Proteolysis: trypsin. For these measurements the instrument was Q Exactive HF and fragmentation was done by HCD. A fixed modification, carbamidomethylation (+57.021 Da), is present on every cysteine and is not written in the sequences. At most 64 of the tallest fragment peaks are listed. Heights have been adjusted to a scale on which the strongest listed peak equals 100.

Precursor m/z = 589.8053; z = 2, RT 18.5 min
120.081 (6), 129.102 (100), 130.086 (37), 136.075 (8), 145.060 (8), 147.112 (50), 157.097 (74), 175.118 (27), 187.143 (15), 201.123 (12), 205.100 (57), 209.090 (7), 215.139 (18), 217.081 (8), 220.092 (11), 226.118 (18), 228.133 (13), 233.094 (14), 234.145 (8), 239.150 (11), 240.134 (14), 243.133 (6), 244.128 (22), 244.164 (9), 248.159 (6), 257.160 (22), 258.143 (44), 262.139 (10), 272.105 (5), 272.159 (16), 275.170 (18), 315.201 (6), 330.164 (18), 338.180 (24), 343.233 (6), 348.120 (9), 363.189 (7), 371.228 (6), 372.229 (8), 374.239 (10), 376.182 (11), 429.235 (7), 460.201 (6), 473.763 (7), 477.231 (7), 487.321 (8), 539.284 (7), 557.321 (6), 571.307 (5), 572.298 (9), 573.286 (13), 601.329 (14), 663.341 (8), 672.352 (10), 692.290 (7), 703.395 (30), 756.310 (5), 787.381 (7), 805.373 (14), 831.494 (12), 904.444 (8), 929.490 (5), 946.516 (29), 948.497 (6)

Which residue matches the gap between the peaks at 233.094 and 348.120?
The two peaks differ by 115.026; this matches aspartate (D), residue mass 115.027.

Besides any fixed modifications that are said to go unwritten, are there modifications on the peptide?
Modifications to report: none.

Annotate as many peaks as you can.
{"147.112": "y1", "275.170": "y2", "374.239": "y3", "487.321": "y4", "703.395": "y6", "831.494": "y7", "946.516": "y8", "473.763": "y8++", "539.284": "y9++", "233.094": "b2", "348.120": "b3", "692.290": "b6", "805.373": "b7", "904.444": "b8", "129.102": "y1-H2O", "130.086": "y1-NH3", "257.160": "y2-H2O", "258.143": "y2-NH3", "929.490": "y8-NH3", "205.100": "a2", "330.164": "internal SEL", "429.235": "internal SELV", "460.201": "internal DKSE"}

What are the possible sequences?
TMDKSELVQK (confidence 99%)